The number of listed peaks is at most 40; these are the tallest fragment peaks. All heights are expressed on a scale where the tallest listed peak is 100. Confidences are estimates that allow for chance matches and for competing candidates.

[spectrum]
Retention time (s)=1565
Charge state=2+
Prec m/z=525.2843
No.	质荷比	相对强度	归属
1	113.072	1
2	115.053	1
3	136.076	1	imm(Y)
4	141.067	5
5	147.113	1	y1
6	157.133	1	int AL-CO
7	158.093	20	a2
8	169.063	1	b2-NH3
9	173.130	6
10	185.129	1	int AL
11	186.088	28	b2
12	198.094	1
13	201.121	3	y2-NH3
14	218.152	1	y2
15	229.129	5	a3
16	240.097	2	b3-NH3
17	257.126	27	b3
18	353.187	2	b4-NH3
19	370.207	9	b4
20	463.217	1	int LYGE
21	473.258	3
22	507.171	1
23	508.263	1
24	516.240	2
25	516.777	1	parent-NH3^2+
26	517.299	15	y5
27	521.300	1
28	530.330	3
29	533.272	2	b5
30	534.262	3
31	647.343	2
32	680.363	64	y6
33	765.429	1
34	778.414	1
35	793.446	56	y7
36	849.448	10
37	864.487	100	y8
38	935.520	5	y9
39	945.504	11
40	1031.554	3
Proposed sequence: NAALYGELAK, 99%
Molecular formula: C47H76N12O15
Calculated mass: 1048.5553 Da
Error: -1.2 ppm
Matched intensity: 86%
Stretches of unproven order: G6-L8

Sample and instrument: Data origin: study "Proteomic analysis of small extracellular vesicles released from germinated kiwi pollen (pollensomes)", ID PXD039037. Material from Actinidia chinensis was analysed. Experimental condition: material: extracellular vesicles from pollen; treatment: germinated pollen; medium: germination medium (10% sucrose, boric acid, calcium nitrate). Peptides were produced with trypsin as the protease. Measured on TripleTOF 6600.